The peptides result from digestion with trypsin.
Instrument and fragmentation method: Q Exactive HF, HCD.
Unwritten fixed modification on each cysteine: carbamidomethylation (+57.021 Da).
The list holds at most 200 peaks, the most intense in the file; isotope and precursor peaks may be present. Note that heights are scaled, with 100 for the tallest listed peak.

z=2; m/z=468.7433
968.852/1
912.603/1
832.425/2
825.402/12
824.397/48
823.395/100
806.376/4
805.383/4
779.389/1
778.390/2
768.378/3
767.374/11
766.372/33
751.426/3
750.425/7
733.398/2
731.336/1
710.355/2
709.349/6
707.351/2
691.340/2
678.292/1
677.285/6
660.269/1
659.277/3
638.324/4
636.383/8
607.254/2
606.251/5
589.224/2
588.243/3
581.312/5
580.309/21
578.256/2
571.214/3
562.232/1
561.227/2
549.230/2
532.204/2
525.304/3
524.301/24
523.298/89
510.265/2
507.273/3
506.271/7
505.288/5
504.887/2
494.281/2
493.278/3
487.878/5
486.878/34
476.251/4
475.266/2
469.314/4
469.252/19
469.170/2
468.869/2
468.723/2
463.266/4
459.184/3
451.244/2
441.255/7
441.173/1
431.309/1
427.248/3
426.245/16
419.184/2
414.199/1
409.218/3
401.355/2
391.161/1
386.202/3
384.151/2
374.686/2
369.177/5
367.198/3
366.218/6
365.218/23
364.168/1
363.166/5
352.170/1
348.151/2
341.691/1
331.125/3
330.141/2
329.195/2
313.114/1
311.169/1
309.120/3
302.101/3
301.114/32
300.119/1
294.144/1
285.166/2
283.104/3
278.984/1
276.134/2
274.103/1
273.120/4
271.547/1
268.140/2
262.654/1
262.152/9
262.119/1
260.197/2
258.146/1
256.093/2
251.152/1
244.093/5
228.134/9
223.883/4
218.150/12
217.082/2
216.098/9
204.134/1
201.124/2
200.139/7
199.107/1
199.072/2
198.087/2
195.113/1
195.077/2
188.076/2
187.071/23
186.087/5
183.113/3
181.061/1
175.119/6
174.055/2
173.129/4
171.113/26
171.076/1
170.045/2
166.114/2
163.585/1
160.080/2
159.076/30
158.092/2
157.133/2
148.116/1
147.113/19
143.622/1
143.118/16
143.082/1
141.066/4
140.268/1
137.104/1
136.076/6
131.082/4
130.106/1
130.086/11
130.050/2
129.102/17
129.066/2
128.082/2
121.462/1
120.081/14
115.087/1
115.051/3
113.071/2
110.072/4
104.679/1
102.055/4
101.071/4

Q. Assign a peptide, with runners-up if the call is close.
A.
  LGGESQFAK (near certain, 99%)

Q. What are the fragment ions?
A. 101.071 = Imm-Q | 102.055 = Imm-E | 120.081 = Imm-F | 129.102 = y1-18 | 130.086 = y1-17 | 130.106 = y1-18 M+1 | 143.118 = a2 | 147.113 = y1 | 148.116 = y1 M+1 | 171.113 = b2 | 200.139 = a3 | 201.124 = y2-17 | 218.150 = y2 | 228.134 = b3 | 244.093 = int(GGE) | 256.093 = int(GES-18) | 274.103 = int(GES) | 331.125 = int(GGES) | 363.166 = int(SQF) | 364.168 = int(SQF) M+1 | 365.218 = y3 | 366.218 = y3 M+1 | 374.686 = y7-18^2+ | 475.266 = y4-18 | 476.251 = y4-17 | 493.278 = y4 | 580.309 = y5 | 581.312 = y5 M+1 | 691.340 = y6-18 | 709.349 = y6 | 710.355 = y6 M+1 | 766.372 = y7 | 767.374 = y7 M+1 | 768.378 = y7 M+2 | 805.383 = y8-18 | 823.395 = y8 | 824.397 = y8 M+1 | 825.402 = y8 M+2

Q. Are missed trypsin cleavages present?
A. There are none.

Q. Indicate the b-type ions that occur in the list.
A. b2 and b3.

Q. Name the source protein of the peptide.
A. Maf-like protein (At5g66550, A0A1P8BDL4, Arabidopsis thaliana), residues 99 to 107 (shared; other genes: 6).

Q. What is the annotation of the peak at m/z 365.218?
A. m/z 365.218 corresponds to y3, i.e. the last 3 residues (FAK), charge 1+.